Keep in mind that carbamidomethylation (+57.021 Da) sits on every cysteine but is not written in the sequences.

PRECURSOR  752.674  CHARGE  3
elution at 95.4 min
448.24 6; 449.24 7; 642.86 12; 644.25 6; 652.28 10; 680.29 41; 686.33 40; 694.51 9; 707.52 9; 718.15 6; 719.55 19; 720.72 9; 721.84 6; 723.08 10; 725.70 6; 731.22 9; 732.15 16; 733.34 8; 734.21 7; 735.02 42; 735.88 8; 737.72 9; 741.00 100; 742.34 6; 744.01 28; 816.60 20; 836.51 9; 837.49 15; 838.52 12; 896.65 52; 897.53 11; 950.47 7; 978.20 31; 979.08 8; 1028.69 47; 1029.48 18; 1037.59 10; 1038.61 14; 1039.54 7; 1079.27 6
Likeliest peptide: VTTYCN[Deamidated]ETM[Oxidation]TGWVHDVLGR, probability 0.75
Ions assigned:
644.25  y11²⁺
686.33  y17³⁺
694.51  y12²⁺
731.22  b12²⁺
816.60  y14²⁺
896.65  y15²⁺
978.20  y16²⁺
1028.69  y17²⁺
1038.61  y9
1039.54  y9+i
1079.27  y18²⁺

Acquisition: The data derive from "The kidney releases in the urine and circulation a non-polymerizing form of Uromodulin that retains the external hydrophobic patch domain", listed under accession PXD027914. Species: Homo sapiens. Experimental condition: method: Orbitrap Fusion Lumos, trypsin digest, CID. Enzyme: trypsin. Fragmentation = CID. MS2 resolution: low (0.5 m/z tolerance).